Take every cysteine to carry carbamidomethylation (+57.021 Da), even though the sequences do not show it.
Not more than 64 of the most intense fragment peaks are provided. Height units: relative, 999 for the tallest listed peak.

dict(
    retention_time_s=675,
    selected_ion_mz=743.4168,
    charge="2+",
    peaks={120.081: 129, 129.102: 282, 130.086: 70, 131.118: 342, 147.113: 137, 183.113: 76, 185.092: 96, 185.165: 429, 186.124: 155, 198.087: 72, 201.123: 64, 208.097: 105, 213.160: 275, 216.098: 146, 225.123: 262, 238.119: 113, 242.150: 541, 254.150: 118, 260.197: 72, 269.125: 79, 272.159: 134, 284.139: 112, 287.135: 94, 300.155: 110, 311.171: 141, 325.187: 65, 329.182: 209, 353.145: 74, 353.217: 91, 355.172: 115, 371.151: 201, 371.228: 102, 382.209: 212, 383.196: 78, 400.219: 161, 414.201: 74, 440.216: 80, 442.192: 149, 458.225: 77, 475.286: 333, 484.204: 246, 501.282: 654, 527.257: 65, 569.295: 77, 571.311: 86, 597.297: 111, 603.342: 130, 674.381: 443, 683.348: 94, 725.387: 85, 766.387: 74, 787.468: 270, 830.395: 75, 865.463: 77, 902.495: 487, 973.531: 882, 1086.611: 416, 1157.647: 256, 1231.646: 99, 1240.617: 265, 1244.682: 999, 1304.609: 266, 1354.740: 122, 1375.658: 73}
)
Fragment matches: 147.11 is y1, 260.20 is y2, 475.29 is y4, 603.34 is y5, 674.38 is y6, 787.47 is y7, 902.50 is y8, 973.53 is y9, 1086.61 is y10, 1157.65 is y11, 1244.68 is y12, 242.15 is b2, 329.18 is b3, 400.22 is b4, 129.10 is y1-H2O, 130.09 is y1-NH3, 371.23 is y3-NH3, 1354.74 is y13-H2O, 225.12 is b2-NH3, 311.17 is b3-H2O, 382.21 is b4-H2O, 383.20 is b4-NH3, 198.09 is int(QS-H2O), 216.10 is int(QS), 254.15 is int(SAL-H2O), 269.13 is int(QSA-H2O), 272.16 is int(SAL), 287.14 is int(QSA), 300.16 is int(LAD)
Candidate sequences:
1. IQSALADIAQSQLK (prob. 99%)
Mass error: -0.5 ppm; Explained intensity: 59%; Cleavages seen: 11 of 13; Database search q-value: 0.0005; Order taken from the database: I1-Q2, S11-Q12

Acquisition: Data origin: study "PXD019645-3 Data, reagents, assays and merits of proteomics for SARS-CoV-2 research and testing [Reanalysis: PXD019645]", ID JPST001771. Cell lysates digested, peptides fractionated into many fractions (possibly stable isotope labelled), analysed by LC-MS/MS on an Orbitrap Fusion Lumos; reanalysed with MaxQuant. Experimental condition: material: cells. The proteins were cleaved with trypsin. The experiment used Orbitrap Fusion Lumos as its mass spectrometer.